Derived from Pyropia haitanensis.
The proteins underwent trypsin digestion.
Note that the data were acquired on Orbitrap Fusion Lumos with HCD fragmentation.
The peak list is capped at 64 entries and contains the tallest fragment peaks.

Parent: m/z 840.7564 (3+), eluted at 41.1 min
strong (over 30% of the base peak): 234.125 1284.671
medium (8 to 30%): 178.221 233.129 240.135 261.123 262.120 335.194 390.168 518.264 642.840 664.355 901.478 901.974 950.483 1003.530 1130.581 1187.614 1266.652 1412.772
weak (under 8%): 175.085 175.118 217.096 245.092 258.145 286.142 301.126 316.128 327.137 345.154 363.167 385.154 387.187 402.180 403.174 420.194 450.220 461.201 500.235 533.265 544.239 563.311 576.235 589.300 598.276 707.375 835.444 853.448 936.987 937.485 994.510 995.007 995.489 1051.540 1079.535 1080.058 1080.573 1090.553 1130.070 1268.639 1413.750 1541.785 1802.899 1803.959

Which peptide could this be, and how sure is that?
NFTGIDAPYEKPPSPEITLDTSK
How sure: near certain, 99%
Competing matches: none

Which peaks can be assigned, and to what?
| m/z | ion |
|---|---|
| 335.194 | y3 |
| 450.220 | y4 |
| 563.311 | y5 |
| 664.355 | y6 |
| 1003.530 | y9 |
| 1090.553 | y10 |
| 1187.614 | y11 |
| 1284.671 | y12 |
| 642.840 | y12 2+ |
| 1412.772 | y13 |
| 1541.785 | y14 |
| 901.478 | y16 2+ |
| 936.987 | y17 2+ |
| 994.510 | y18 2+ |
| 1079.535 | y20 2+ |
| 1130.070 | y21 2+ |
| 262.120 | b2 |
| 363.167 | b3 |
| 420.194 | b4 |
| 533.265 | b5 |
| 217.096 | y4-NH3 2+ |
| 1266.652 | y12-H2O |
| 245.092 | b2-NH3 |
| 345.154 | b3-H2O |
| 402.180 | b4-H2O |
| 234.125 | a2 |
| 233.129 | internal PY-CO |
| 240.135 | internal EK-H2O |
| 258.145 | internal EK |
| 261.123 | internal PY |
| 286.142 | internal GID |
| 387.187 | internal TGID |
| 390.168 | internal PYE |
| 461.201 | internal APYE |
| 518.264 | internal PYEK |
| 901.974 | y16 2+ 13C |
| 937.485 | y17 2+ 13C |
| 995.007 | y18 2+ 13C |
| 1130.581 | y21 2+ 13C |

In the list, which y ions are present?
y3, y4, y5, y6, y9, y10, y11, y12, y13, y14, y16, y17, y18, y20 and y21.

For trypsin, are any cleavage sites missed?
None present.